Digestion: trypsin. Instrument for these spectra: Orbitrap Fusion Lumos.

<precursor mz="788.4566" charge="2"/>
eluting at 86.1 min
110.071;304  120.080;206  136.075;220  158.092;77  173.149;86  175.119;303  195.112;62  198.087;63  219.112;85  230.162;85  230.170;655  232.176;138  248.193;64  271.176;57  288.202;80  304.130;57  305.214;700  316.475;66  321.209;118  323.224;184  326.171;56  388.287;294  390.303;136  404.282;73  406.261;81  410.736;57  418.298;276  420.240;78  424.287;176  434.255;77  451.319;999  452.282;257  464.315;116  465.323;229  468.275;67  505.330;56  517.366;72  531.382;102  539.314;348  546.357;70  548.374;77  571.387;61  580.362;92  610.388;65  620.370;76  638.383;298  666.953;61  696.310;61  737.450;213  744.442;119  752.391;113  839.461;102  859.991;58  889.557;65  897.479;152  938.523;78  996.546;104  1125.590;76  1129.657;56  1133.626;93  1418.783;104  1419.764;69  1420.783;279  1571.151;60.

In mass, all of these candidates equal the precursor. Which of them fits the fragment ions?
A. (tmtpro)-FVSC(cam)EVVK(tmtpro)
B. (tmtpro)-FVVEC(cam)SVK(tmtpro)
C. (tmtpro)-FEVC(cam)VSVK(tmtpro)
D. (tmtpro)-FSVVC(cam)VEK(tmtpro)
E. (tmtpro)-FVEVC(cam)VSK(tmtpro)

Option D. b and y ions that find a matching peak: 5 for A, 3 for B, 3 for C, 11 for D and 3 for E.

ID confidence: confident
Peak assignments:
  451.32 y1+
  580.36 y2+
  839.46 y4+
  938.52 y5+
  452.28 b1+
  539.31 b2+
  638.38 b3+
  737.45 b4+
  897.48 b5+
  996.55 b6+
  1125.59 b7+
  620.37 b3-H2O+
  424.29 a1+
  610.39 a3+
  120.08 immonium F
  305.21 whole tag